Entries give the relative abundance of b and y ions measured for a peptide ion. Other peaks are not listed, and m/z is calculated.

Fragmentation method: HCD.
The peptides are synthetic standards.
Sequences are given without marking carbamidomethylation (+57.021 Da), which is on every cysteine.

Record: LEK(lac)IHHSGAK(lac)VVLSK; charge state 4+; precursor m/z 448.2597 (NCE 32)
#1 147.113|44 [y1]
#2 174.118|5 [y3^2]
#3 223.652|7 [y4^2]
#4 234.145|100 [y2]
#5 243.134|16 [b2]
#6 273.186|2 [y5^2]
#7 306.500|1 [b7^3]
#8 325.507|1 [b8^3]
#9 347.229|83 [y3]
#10 373.245|2 [y6^2]
#11 415.730|2 [b6^2]
#12 415.891|5 [b10^3]
#13 443.250|16 [b3]
#14 446.297|82 [y4]
#15 448.914|1 [b11^3]
#16 459.246|5 [b7^2]
#17 487.756|12 [b8^2]
#18 516.635|6 [y13^3]
#19 523.275|34 [b9^2]
#20 545.366|33 [y5]
#21 549.319|1 [y10^2]
#22 556.334|4 [b4]
#23 559.649|2 [y14^3]
#24 617.849|1 [y11^2]
#25 623.333|78 [b10^2]
#26 672.867|17 [b11^2]
#27 693.393|6 [b5]
#28 722.401|2 [b12^2]
#29 745.482|2 [y6]
#30 816.519|1 [y7]
#31 822.459|1 [b14^2]
#32 830.452|5 [b6]
#33 873.540|1 [y8]
#34 917.484|1 [b7]
#35 960.572|2 [y9]
#36 974.505|1 [b8]
#37 1045.542|13 [b9]
#38 1097.631|1 [y10]
#39 1245.659|2 [b10]
#40 1344.727|1 [b11]

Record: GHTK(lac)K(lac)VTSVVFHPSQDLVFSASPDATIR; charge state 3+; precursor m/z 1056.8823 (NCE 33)
#1 175.119|21 [y1]
#2 195.088|100 [b2]
#3 288.203|6 [y2]
#4 296.135|38 [b3]
#5 460.288|61 [y4]
#6 496.251|17 [b4]
#7 541.796|4 [b9^2]
#8 672.367|19 [y6]
#9 696.362|30 [y13^2]
#10 696.367|30 [b5]
#11 733.394|12 [b12^2]
#12 759.400|17 [y7]
#13 760.391|6 [y14^2]
#14 795.436|17 [b6]
#15 830.437|15 [y8]
#16 852.434|11 [y16^2]
#17 896.484|9 [b7]
#18 917.469|39 [y9]
#19 920.963|14 [y17^2]
#20 946.979|9 [b16^2]
#21 983.516|8 [b8]
#22 994.497|6 [y18^2]
#23 1044.031|7 [y19^2]
#24 1064.537|81 [y10]
#25 1082.584|11 [b9]
#26 1163.605|39 [y11]
#27 1181.652|21 [b10]
#28 1187.605|12 [y22^2]
#29 1237.140|10 [y23^2]
#30 1276.690|26 [y12]
#31 1297.666|5 [b23^2]
#32 1328.721|16 [b11]
#33 1337.198|14 [y24^2]
#34 1391.717|15 [y13]
#35 1437.256|9 [y25^2]
#36 1465.780|13 [b12]
#37 1487.780|6 [y26^2]
#38 1519.775|8 [y14]
#39 1606.807|16 [y15]
#40 1703.860|93 [y16]
#41 1840.919|10 [y17]
#42 1987.987|7 [y18]

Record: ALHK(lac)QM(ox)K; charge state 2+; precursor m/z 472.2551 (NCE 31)
#1 147.113|19 [y1]
#2 185.128|6 [b2]
#3 294.148|6 [y2]
#4 322.187|30 [b3]
#5 325.685|4 [b5^2]
#6 380.195|100 [y5^2]
#7 399.202|4 [b6^2]
#8 422.207|8 [y3]
#9 436.737|19 [y6^2]
#10 522.303|13 [b4]
#11 622.323|24 [y4]
#12 650.362|5 [b5]
#13 759.382|23 [y5]
#14 797.397|3 [b6]

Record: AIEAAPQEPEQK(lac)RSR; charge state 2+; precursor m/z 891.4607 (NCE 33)
#1 175.119|26 [y1]
#2 185.128|100 [b2]
#3 262.151|10 [y2]
#4 314.171|11 [b3]
#5 385.208|9 [b4]
#6 456.245|3 [b5]
#7 810.399|3 [b8]
#8 1036.495|3 [b10]
#9 1397.713|3 [y11]

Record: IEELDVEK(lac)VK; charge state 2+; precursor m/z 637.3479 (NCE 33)
#1 147.113|30 [y1]
#2 243.134|85 [b2]
#3 246.181|7 [y2]
#4 372.177|41 [b3]
#5 446.297|26 [y3]
#6 485.261|4 [b4]
#7 575.340|34 [y4]
#8 674.408|40 [y5]
#9 789.435|72 [y6]
#10 902.519|53 [y7]
#11 1031.562|100 [y8]
#12 1160.604|36 [y9]

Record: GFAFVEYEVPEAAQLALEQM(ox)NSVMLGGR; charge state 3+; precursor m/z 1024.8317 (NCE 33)
#1 175.119|28 [y1]
#2 205.097|59 [b2]
#3 232.140|14 [y2]
#4 276.134|100 [b3]
#5 289.162|12 [y3]
#6 423.203|23 [b4]
#7 522.271|8 [b5]
#8 651.314|8 [b6]
#9 1325.646|10 [y24^2]

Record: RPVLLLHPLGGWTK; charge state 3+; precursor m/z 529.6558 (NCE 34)
#1 147.113|19 [y1]
#2 248.160|12 [y2]
#3 346.745|2 [b6^2]
#4 379.713|23 [y7^2]
#5 415.274|22 [b7^2]
#6 434.240|3 [y3]
#7 448.243|6 [y8^2]
#8 463.800|3 [b8^2]
#9 466.314|7 [b4]
#10 491.261|5 [y4]
#11 520.342|5 [b9^2]
#12 548.283|37 [y5]
#13 548.853|3 [b10^2]
#14 577.364|13 [b11^2]
#15 579.398|29 [b5]
#16 661.367|26 [y6]
#17 670.404|2 [b12^2]
#18 692.482|100 [b6]
#19 758.420|75 [y7]
#20 829.541|50 [b7]
#21 895.478|3 [y8]

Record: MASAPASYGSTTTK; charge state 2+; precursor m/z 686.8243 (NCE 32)
#1 147.113|4 [y1]
#2 203.085|35 [b2]
#3 248.160|2 [y2]
#4 290.117|30 [b3]
#5 349.208|3 [y3]
#6 361.154|4 [b4]
#7 379.190|1 [y7^2]
#8 450.256|3 [y4]
#9 458.207|1 [b5]
#10 506.751|42 [y10^2]
#11 529.244|1 [b6]
#12 537.288|4 [y5]
#13 542.269|4 [y11^2]
#14 594.309|16 [y6]
#15 621.304|1 [y13^2]
#16 757.373|12 [y7]
#17 844.405|23 [y8]
#18 915.442|18 [y9]
#19 1012.495|100 [y10]
#20 1083.532|6 [y11]
#21 1170.564|13 [y12]
#22 1241.601|4 [y13]

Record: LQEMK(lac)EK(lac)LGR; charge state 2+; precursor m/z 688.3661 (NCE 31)
#1 175.119|19 [y1]
#2 232.140|41 [y2]
#3 242.150|70 [b2]
#4 345.224|22 [y3]
#5 371.193|25 [b3]
#6 416.199|1 [b6^2]
#7 437.753|4 [y6^2]
#8 502.233|6 [b4]
#9 503.273|4 [y7^2]
#10 545.341|30 [y4]
#11 567.795|1 [y8^2]
#12 572.800|1 [b8^2]
#13 601.310|1 [b9^2]
#14 631.824|1 [y9^2]
#15 674.383|47 [y5]
#16 702.349|3 [b5]
#17 831.392|3 [b6]
#18 874.499|40 [y6]
#19 1005.540|50 [y7]
#20 1031.508|1 [b7]
#21 1134.582|100 [y8]
#22 1144.592|1 [b8]

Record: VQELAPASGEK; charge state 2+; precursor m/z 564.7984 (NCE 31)
#1 147.113|67 [y1]
#2 228.134|67 [b2]
#3 276.155|18 [y2]
#4 330.172|3 [y7^2]
#5 333.177|14 [y3]
#6 357.177|31 [b3]
#7 420.209|17 [y4]
#8 470.261|7 [b4]
#9 541.298|2 [b5]
#10 588.299|76 [y6]
#11 659.336|42 [y7]
#12 772.420|47 [y8]
#13 796.420|1 [b8]
#14 901.463|100 [y9]
#15 1029.521|1 [y10]

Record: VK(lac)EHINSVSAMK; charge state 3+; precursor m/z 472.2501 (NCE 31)
#1 147.113|86 [y1]
#2 218.615|1 [y4^2]
#3 268.149|1 [y5^2]
#4 278.153|30 [y2]
#5 283.650|12 [b4^2]
#6 300.192|15 [b2]
#7 340.192|2 [b5^2]
#8 349.190|11 [y3]
#9 397.214|19 [b6^2]
#10 425.229|1 [y8^2]
#11 429.234|19 [b3]
#12 436.222|43 [y4]
#13 440.730|15 [b7^2]
#14 490.264|3 [b8^2]
#15 493.758|28 [y9^2]
#16 533.780|10 [b9^2]
#17 558.279|19 [y10^2]
#18 566.293|60 [b4]
#19 569.299|1 [b10^2]
#20 622.323|37 [y6]
#21 658.337|100 [y11^2]
#22 679.377|6 [b5]
#23 736.366|51 [y7]
#24 793.420|5 [b6]
#25 849.450|20 [y8]
#26 880.452|8 [b7]
#27 979.521|1 [b8]
#28 986.509|7 [y9]
#29 1066.553|3 [b9]
#30 1115.551|1 [y10]
#31 1137.590|5 [b10]

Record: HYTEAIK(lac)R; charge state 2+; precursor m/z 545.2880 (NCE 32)
#1 175.119|18 [y1]
#2 301.130|81 [b2]
#3 375.235|3 [y2]
#4 395.227|1 [y6^2]
#5 402.177|4 [b3]
#6 458.232|1 [b7^2]
#7 476.759|1 [y7^2]
#8 488.319|4 [y3]
#9 531.220|2 [b4]
#10 559.356|16 [y4]
#11 602.257|3 [b5]
#12 688.399|17 [y5]
#13 715.341|3 [b6]
#14 789.446|100 [y6]
#15 915.457|1 [b7]
#16 952.510|67 [y7]

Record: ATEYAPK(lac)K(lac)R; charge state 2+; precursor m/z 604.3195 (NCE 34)
#1 173.092|8 [b2]
#2 175.119|10 [y1]
#3 302.135|8 [b3]
#4 336.706|20 [y4^2]
#5 372.224|4 [y5^2]
#6 375.235|3 [y2]
#7 465.198|4 [b4]
#8 575.351|4 [y3]
#9 672.404|100 [y4]
#10 743.441|44 [y5]
#11 906.504|36 [y6]
#12 1035.547|18 [y7]